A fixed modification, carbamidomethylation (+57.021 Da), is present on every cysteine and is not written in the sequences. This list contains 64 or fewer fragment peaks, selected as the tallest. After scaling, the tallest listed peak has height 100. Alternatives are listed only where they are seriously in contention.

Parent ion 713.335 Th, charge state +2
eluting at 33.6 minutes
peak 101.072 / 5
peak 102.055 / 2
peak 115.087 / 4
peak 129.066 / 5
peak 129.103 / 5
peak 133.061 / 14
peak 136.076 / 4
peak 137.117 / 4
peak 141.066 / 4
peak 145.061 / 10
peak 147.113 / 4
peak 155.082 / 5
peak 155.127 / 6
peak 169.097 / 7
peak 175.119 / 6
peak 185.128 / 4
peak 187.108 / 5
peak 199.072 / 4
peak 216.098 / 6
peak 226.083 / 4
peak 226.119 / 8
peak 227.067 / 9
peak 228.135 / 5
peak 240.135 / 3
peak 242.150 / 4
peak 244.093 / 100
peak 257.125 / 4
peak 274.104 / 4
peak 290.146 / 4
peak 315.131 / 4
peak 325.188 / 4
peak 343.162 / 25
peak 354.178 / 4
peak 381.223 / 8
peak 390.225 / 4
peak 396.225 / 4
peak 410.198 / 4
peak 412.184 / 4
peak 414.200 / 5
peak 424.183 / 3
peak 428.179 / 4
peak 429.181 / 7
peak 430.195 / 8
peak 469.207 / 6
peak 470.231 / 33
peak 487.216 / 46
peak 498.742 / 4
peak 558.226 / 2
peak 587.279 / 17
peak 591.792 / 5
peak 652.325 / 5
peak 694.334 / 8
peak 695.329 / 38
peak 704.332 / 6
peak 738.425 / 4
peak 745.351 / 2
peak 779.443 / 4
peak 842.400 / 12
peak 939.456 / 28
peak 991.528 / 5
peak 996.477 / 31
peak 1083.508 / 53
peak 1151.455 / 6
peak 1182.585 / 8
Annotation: imm(Q) 101.072, imm(E) 102.055, internal-SG 145.061, internal-GP 155.082, internal-AP 169.097, y1 175.119, internal-VS 187.108, a2 216.098, b2-18 226.083, b2-17 227.067, internal-QV 228.135, internal-APA 240.135, b2 244.093, y2 290.146, b3 343.162, b4-18 412.184, b4 430.195, b5-18 469.207, y9^2 470.231, b5 487.216, y10^2 498.742, y5 587.279, y12^2 591.792, p-18^2 704.332, y7 745.351, y8 842.400, y9 939.456, y10 996.477, y11 1083.508, y12 1182.585
Peptide call: DQVSGPPSAPAEDR
Posterior probability: 99%
Mods: none
Theoretical neutral mass: 1424.6532 Da
Explained intensity: 70%
Bonds covered: 9 of 13
Protein: Protein TFG (TFG, Q92734)
Measured neutral mass: 1424.655 Da
Order not fixed by the main ion series: D1-Q2, S8-A9, P10-E12

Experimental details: Organism: Homo sapiens. Sample conditions: material: cells; strain: 143B.TK- and its rho0 derivative (mixed); method: SILAC labelling, Q Exactive; silac mix: rho0 cells versus parental 143B.TK- cells. Fragmentation technique: HCD.